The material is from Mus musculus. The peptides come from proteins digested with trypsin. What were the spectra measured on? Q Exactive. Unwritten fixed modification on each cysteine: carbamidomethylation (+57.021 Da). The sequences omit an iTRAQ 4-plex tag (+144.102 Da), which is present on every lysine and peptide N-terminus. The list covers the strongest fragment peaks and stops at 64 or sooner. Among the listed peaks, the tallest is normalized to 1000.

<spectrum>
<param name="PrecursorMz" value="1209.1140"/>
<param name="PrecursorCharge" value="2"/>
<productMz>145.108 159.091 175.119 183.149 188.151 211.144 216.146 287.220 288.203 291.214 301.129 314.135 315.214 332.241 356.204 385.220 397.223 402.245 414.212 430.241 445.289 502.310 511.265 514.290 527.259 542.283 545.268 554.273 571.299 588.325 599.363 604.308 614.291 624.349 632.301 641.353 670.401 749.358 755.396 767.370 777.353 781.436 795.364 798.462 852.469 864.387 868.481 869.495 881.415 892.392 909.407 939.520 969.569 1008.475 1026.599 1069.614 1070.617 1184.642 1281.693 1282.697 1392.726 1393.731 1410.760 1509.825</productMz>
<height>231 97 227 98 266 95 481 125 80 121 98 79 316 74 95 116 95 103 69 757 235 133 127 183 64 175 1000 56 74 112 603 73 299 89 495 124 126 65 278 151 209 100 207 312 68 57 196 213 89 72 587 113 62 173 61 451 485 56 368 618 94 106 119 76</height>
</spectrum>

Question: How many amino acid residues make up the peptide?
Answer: 20 amino acid residues.

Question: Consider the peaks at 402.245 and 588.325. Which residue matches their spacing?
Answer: The peaks are 186.080 apart, matching tryptophan (W) with residue mass 186.079.

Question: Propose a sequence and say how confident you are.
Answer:
1. AVDDSYNVQPDTVAPIWNLR (0.99)

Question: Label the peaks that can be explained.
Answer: 145.108 (intact tag), 159.091 (imm(W)), 175.119 (y1), 183.149 (int(PI-28)), 188.151 (a1), 211.144 (int(PI)), 216.146 (b1), 287.220 (a2), 288.203 (y2), 301.129 (int(WN)), 314.135 (int(PDT)), 315.214 (b2), 385.220 (y3-17), 397.223 (int(PIW)), 402.245 (y3), 414.212 (int(IWN)), 430.241 (b3), 511.265 (int(PIWN)), 527.259 (b4-18), 545.268 (b4), 571.299 (y4-17), 588.325 (y4), 604.308 (a5), 614.291 (b5-18), 624.349 (int(PIWNL)), 632.301 (b5), 641.353 (y11(2+)), 767.370 (a6), 777.353 (b6-18), 781.436 (y6-17), 795.364 (b6), 798.462 (y6), 852.469 (y7-17), 869.495 (y7), 881.415 (a7), 909.407 (b7), 1008.475 (b8), 1069.614 (y9), 1070.617 (y9 13C), 1184.642 (y10), 1281.693 (y11), 1392.726 (y12-17), 1393.731 (y12-17 13C)

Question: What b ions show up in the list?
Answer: b1, b2, b3, b4, b5, b6, b7 and b8.